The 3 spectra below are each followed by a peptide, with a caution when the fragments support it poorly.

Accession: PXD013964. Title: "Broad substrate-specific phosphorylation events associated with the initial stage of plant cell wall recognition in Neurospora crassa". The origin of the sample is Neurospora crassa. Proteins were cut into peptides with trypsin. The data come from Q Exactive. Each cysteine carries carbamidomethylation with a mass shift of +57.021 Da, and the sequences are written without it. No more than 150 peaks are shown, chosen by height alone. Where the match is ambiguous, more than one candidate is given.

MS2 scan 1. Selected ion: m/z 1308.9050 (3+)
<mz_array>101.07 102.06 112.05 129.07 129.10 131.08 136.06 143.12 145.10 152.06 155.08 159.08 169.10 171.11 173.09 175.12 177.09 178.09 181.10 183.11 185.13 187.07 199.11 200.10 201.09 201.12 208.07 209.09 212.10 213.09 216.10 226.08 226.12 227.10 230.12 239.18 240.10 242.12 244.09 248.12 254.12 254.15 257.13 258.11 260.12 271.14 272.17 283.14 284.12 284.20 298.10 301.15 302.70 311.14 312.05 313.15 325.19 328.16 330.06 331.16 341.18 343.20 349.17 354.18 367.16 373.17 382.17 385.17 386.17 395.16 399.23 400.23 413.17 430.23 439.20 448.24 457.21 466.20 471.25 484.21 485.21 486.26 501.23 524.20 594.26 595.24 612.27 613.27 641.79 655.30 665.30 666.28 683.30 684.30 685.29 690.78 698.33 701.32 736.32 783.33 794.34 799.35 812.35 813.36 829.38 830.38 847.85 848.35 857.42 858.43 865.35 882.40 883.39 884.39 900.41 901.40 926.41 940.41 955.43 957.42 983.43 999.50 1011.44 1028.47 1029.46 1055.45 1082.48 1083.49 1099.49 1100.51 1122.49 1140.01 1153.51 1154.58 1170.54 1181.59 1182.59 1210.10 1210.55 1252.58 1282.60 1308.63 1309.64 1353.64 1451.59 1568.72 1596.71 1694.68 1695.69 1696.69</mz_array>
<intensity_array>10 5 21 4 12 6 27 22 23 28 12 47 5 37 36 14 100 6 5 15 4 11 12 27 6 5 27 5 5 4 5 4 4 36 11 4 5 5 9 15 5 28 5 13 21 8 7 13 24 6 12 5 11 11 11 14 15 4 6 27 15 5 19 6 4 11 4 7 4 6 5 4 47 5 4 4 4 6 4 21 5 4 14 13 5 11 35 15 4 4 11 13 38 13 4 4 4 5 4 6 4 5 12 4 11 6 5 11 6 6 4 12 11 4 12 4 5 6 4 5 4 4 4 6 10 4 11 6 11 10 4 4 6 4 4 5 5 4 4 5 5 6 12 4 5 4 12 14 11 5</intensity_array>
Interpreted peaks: {"101.07": "imm. Q", "102.06": "imm. E", "143.12": "a2", "159.08": "y2-H2O", "171.11": "b2", "177.09": "y2", "178.09": "y2 iso1", "200.10": "int AGA", "230.12": "y3-H2O", "240.10": "int GEA-H2O", "242.12": "int GTT-H2O", "248.12": "y3", "257.13": "int QAG", "258.11": "int GEA", "260.12": "int GTT", "284.12": "int PEG", "284.20": "b3", "313.15": "int PTN", "328.16": "int QAGA", "331.16": "y4-H2O", "341.18": "int PDK", "343.20": "int AAVT", "349.17": "y4", "386.17": "int GEAQ", "399.23": "b4", "413.17": "int EPEG", "430.23": "y5-H2O", "448.24": "y5", "484.21": "int PEGEA", "485.21": "int PEGEA iso1", "612.27": "int PEGEAQ", "613.27": "int PEGEAQ iso1", "641.79": "b12-H3PO4++", "690.78": "b12++", "783.33": "b14++", "847.85": "b15++", "848.35": "b15++ iso1", "940.41": "b18-H3PO4++", "1140.01": "b22-H3PO4++", "1282.60": "b12-H3PO4", "1353.64": "b13-H3PO4", "1451.59": "b13", "1596.71": "b15-H3PO4", "1694.68": "b15", "1695.69": "b15 iso1", "1696.69": "b15 iso2"}
Top candidate: VAIDS[Phospho]PDKTDEEANEPEGEAQAPTNGTTEQAGAAVTASA at M+2
Conf.: 0.45
Alternative assignments: VAIDSPDKT[Phospho]DEEANEPEGEAQAPTNGTTEQAGAAVTASA at M+2 (prob. 0.30); VAIDSPDKT[Phospho]DEEANEPEGEAQAPTN[Deamidated]GTTEQAGAAVTASA at M+1 (prob. 0.15); anything else (prob. 0.10)

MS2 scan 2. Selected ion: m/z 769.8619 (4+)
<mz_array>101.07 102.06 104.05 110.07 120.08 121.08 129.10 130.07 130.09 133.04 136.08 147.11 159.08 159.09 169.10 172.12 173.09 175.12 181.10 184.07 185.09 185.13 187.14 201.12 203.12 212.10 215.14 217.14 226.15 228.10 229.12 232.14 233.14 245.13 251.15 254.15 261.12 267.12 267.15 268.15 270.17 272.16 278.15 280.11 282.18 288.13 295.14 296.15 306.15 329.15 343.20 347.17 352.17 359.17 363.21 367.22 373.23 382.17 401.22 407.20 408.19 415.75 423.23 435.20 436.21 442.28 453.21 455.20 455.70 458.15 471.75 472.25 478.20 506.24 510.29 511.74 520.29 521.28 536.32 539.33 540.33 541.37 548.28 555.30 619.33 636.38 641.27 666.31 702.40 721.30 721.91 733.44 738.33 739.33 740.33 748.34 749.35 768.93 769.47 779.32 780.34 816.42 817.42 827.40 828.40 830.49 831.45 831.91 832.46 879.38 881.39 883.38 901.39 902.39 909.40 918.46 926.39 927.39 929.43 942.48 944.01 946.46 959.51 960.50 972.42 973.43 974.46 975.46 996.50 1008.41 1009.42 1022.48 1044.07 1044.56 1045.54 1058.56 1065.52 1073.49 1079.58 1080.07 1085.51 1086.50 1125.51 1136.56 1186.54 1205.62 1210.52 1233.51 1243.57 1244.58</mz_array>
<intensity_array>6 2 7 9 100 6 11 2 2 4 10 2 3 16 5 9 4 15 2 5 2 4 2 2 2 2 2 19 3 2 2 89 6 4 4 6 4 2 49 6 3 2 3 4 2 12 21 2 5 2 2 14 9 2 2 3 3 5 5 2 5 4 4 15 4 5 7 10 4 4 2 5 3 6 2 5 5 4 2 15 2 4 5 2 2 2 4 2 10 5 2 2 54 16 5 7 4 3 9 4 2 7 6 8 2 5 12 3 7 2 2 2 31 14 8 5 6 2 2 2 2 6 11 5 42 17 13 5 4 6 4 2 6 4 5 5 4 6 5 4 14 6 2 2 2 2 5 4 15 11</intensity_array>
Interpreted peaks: {"101.07": "imm. Q", "102.06": "imm. E", "104.05": "imm. M", "110.07": "imm. H", "120.08": "imm. F", "121.08": "imm. F iso1", "159.09": "imm. W", "175.12": "y1", "382.17": "b6-NH3++", "423.23": "y3", "455.20": "b7++", "455.70": "b7++ iso1", "471.75": "y8-NH3++", "511.74": "b8++", "521.28": "y9-NH3++", "536.32": "y4", "666.31": "b5", "780.34": "b6", "831.45": "y7", "831.91": "y15-NH3++", "832.46": "y7 iso1", "909.40": "b7", "942.48": "y8-NH3", "959.51": "y8", "1022.48": "b8", "1058.56": "y9", "1205.62": "y10", "1210.52": "b10"}
Top candidate: GHRWENELMGWQSSGDFVQGTHLTFR at M+1
Conf.: 0.70
Alternative assignments: anything else (prob. 0.30)

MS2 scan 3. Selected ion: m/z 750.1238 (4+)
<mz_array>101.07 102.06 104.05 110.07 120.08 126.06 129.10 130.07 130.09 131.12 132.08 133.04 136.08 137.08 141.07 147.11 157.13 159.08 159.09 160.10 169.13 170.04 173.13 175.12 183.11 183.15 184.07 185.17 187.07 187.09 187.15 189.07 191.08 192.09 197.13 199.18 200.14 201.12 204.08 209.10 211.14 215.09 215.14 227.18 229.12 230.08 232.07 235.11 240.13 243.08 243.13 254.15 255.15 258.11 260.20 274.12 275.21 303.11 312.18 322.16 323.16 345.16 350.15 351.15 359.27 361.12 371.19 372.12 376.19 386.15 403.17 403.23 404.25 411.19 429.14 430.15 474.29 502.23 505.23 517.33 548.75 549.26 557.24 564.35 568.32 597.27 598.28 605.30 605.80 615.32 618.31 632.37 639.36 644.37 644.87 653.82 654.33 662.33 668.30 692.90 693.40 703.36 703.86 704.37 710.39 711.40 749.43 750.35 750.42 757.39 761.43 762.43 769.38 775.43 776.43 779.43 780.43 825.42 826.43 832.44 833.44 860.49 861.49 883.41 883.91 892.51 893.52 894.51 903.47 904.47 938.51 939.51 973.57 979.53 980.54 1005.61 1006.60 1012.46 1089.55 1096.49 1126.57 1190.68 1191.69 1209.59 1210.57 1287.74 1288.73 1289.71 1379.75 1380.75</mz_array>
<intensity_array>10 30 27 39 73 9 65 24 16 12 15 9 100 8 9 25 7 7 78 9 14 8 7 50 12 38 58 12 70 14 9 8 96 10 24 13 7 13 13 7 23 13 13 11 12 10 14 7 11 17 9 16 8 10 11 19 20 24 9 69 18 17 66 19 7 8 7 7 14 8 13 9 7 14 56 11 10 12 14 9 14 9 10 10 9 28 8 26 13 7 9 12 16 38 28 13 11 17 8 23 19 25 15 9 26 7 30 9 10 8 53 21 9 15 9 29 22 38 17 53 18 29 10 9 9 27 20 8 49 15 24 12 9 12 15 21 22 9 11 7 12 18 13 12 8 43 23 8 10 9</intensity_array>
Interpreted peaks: {"102.06": "imm. E", "104.05": "imm. M", "110.07": "imm. H", "129.10": "y1-H2O", "130.09": "y1-NH3", "136.08": "imm. Y", "137.08": "imm. Y iso1", "147.11": "y1", "260.20": "y2", "359.27": "y3", "474.29": "y4", "548.75": "b9++", "549.26": "b9++ iso1", "605.30": "b10++", "605.80": "b10++ iso1", "653.82": "b11++", "654.33": "b11++ iso1", "703.36": "b12++", "703.86": "b12++ iso1", "704.37": "b12++ iso2", "761.43": "y7", "762.43": "y7 iso1", "860.49": "y8", "861.49": "y8 iso1", "973.57": "y9", "1012.46": "b18++", "1096.49": "b9", "1209.59": "b10"}
Top candidate: KMHDGHYLNLPVMN[Deamidated]DAGEIVGMVDVLK at M+1
Conf.: 0.55
Alternative assignments: KMHDGHYLNLPVMNDAGEIVGMVDVLK at M+2 (prob. 0.35)
The 1 Da shift has two readings: isotope or deamidation.